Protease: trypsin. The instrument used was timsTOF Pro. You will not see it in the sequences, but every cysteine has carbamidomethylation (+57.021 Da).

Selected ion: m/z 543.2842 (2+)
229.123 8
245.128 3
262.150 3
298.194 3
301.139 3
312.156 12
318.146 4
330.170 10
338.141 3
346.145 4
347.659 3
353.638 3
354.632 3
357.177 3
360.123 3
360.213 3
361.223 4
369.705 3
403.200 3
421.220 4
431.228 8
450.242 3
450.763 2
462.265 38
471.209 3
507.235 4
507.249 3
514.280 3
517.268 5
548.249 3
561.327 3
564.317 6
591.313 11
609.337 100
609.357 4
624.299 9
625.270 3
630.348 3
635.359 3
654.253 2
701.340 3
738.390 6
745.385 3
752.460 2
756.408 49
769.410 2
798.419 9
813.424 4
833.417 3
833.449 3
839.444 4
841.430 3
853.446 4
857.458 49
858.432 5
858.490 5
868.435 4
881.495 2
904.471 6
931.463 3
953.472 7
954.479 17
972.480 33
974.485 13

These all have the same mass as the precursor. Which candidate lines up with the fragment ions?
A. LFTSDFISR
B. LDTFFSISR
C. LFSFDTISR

Result: B, LDTFFSISR. b and y ions that find a matching peak: 2 for A, 8 for B and 4 for C.

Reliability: 99%
Annotation: 245.128 (y2-NH3) | 262.150 (y2) | 312.156 (b3-H2O) | 330.170 (b3) | 369.705 (y6-H2O++) | 462.265 (y4) | 591.313 (y5-H2O) | 609.337 (y5) | 624.299 (b5) | 738.390 (y6-H2O) | 756.408 (y6) | 839.444 (y7-H2O) | 857.458 (y7) | 954.479 (y8-H2O) | 972.480 (y8)